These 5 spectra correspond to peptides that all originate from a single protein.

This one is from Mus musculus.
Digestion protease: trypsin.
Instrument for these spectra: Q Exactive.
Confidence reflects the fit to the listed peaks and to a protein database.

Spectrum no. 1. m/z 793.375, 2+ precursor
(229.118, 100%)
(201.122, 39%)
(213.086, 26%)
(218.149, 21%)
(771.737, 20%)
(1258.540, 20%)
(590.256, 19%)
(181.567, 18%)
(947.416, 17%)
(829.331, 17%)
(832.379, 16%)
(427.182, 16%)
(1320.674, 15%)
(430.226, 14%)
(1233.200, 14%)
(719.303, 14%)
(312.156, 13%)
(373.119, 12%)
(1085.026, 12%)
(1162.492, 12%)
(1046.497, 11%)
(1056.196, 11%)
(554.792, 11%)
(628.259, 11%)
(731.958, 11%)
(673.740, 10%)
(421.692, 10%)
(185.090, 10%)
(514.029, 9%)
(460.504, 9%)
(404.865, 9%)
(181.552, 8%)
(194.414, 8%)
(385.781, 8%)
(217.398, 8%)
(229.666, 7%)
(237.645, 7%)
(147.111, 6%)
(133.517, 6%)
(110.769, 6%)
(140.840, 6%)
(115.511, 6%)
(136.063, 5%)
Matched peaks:
147.111: y1
218.149: y2
430.226: y4
590.256: y5
719.303: y6
832.379: y7
947.416: y8
1046.497: y9
1258.540: y11
229.118: b2
201.122: a2
185.090: int(PD-28)
213.086: int(PD)
312.156: int(VPD)
427.182: int(PDVD)
Possible peptides:
* VEVPDVDLEC(cam)PDAK (confidence 0.99)

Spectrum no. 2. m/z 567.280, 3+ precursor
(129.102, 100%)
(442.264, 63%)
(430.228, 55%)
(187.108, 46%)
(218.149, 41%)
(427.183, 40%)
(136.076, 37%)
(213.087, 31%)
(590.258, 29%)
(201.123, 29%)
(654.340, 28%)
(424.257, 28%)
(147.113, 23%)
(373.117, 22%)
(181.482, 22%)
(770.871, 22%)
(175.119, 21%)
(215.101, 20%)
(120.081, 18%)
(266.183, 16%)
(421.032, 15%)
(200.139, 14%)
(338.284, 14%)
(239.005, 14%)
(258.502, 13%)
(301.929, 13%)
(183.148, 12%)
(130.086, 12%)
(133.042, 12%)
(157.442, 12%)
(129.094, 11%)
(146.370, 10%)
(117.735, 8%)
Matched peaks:
147.113: y1
218.149: y2
430.228: y4
590.258: y5
215.101: b2
442.264: b4
654.340: b6
129.102: y1-18
130.086: y1-17
200.139: y2-18
201.123: y2-17
424.257: b4-18
187.108: a2
213.087: int(PD)
373.117: int(C(cam)PD)
427.183: int(PDVD)
133.042: C(cam) immonium
Possible peptides:
* DVKVPDVDLEC(cam)PDAK (confidence 0.99)

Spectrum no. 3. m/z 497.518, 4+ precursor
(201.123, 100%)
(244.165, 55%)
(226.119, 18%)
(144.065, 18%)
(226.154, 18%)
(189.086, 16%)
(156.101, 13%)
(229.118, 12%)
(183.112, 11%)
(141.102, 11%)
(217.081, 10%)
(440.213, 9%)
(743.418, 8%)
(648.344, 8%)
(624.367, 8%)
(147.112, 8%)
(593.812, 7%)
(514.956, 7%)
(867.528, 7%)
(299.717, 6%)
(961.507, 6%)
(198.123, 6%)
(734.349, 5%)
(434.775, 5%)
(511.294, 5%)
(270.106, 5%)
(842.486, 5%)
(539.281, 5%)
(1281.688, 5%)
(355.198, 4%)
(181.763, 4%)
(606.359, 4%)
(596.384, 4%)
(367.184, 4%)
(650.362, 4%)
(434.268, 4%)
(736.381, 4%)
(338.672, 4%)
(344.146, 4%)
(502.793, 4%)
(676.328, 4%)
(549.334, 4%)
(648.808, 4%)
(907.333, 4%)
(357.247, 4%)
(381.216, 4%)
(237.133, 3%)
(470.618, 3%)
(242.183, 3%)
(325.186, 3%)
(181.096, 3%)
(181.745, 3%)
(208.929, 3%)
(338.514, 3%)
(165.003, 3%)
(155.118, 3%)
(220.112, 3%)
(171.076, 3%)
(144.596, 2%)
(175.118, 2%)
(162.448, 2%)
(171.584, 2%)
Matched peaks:
147.112: y1
244.165: y2
357.247: y3
299.717: y5^2
867.528: y8
434.268: y8^2
502.793: y9^2
514.956: y14^3
229.118: b2
344.146: b3
226.154: y2-18
201.123: a2
189.086: int(DT-28)
198.123: int(PQ-28)
217.081: int(DT)
226.119: int(PQ)
237.133: int(VH)
270.106: int(GPD)
325.186: int(PQV)
440.213: int(PQVD)
539.281: int(PQVDV)
Possible peptides:
* DIDTPQVDVHGPDLKIPK (confidence 0.99)

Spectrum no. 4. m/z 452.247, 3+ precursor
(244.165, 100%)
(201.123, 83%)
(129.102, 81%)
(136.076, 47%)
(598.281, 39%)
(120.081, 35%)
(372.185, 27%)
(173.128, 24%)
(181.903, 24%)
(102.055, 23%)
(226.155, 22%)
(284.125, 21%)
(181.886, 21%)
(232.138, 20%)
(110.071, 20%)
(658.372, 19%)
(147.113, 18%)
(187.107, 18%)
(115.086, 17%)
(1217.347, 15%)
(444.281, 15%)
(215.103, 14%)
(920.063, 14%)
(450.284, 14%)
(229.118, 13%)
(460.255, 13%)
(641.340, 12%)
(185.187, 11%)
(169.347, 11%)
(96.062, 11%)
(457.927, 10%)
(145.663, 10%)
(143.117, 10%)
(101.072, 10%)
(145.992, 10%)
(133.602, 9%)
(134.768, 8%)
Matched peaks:
147.113: y1
244.165: y2
444.281: y4
658.372: y6
372.185: b4
598.281: b6
129.102: y1-18
226.155: y2-18
641.340: y6-17
284.125: int(EGP)
102.055: E immonium
Possible peptides:
* KGEGPEVDVSLPK (confidence 0.99)

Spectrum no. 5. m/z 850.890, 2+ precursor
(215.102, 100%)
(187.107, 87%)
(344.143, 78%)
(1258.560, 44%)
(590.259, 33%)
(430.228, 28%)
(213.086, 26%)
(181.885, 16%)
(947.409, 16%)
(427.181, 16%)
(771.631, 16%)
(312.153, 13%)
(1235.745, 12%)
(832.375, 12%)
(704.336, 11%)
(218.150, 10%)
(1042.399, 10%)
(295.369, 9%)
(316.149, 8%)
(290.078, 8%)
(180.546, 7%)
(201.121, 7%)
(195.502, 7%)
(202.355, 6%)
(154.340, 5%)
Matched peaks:
218.150: y2
430.228: y4
590.259: y5
832.375: y7
947.409: y8
1258.560: y11
215.102: b2
344.143: b3
201.121: y2-17
187.107: a2
316.149: a3
213.086: int(PD)
290.078: int(EC(cam))
312.153: int(VPD)
427.181: int(PDVD)
Possible peptides:
* DVEVPDVDLEC(cam)PDAK (confidence 0.99)

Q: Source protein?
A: AHNAK nucleoprotein (Ahnak, E9Q616).